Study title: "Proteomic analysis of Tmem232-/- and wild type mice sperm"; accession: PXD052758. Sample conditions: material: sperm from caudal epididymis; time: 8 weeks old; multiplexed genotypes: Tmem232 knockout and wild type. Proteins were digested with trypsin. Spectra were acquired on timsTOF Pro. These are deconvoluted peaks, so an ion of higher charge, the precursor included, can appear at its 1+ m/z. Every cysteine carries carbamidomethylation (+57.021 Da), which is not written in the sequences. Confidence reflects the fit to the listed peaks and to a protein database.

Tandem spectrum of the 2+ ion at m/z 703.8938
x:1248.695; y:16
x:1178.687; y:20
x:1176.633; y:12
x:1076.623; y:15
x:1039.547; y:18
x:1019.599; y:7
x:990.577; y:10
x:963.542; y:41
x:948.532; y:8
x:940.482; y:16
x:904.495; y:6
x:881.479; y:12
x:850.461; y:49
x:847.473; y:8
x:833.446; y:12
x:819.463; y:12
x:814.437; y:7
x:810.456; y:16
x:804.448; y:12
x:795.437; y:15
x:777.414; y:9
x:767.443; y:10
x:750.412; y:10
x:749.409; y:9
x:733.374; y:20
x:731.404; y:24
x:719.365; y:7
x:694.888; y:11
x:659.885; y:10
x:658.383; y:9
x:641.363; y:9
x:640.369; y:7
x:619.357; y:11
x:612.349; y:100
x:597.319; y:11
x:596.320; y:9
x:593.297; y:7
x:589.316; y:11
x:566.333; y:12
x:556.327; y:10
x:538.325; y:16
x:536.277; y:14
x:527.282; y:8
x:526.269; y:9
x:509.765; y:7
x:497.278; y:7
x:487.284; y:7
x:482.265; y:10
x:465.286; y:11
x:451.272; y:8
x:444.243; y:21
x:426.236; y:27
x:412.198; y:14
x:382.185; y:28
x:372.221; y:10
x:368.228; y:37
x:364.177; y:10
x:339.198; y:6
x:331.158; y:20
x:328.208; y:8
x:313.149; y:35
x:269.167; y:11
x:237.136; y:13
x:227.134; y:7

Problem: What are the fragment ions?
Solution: int HV = 237.136; b4-H2O = 313.149; b4 = 331.158; y3 = 368.228; int HPF = 382.185; b5-H2O = 426.236; b5 = 444.243; y8 2+ = 482.265; y5 = 612.349; b7-H2O = 640.369; b7 = 658.383; precursor-H2O 2+ = 694.888; y6 = 749.409; a8 = 767.443; b8-H2O = 777.414; b8 = 795.437; y7 = 850.461; y8 = 963.542; b10 = 1039.547; y9 = 1076.623; b11 = 1176.633; y11 = 1248.695

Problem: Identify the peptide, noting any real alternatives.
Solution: {"SAATLITHPFHVI": 0.99}

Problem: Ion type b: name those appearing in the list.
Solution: b4, b5, b7, b8, b10 and b11.

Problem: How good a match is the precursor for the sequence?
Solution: We calculate m/z 703.8932, so the error is +0.9 ppm.